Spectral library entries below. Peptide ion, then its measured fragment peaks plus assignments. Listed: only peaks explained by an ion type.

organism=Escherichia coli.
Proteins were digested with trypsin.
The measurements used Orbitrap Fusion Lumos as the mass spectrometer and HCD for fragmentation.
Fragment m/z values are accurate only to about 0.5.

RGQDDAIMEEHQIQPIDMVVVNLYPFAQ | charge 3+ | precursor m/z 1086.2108
1282.6(13) [b11]
1153.8(8) [b20^2]
1146.6(23) [b10 13C]
1145.6(43) [b10]
1104.3(20) [b19^2]
1054.6(28) [b18^2]
1017.5(11) [b9 13C]
1016.5(18) [b9]
887.6(11) [b8]
826.7(61) [b14^2]
762.5(42) [b13^2]
756.4(19) [b7]
706.0(100) [b12^2]
641.8(46) [b11^2]
625.5(14) [y5]
572.3(21) [b5]
463.3(18) [y4 13C]
462.3(63) [y4]
457.3(31) [b4]
218.2(15) [y2]
214.2(8) [b2]
201.1(11) [y2-NH3]
147.2(8) [y1]
136.1(13) [immonium Y]
129.2(15) [a1]
110.2(8) [immonium H]
ID confidence: very likely, 90%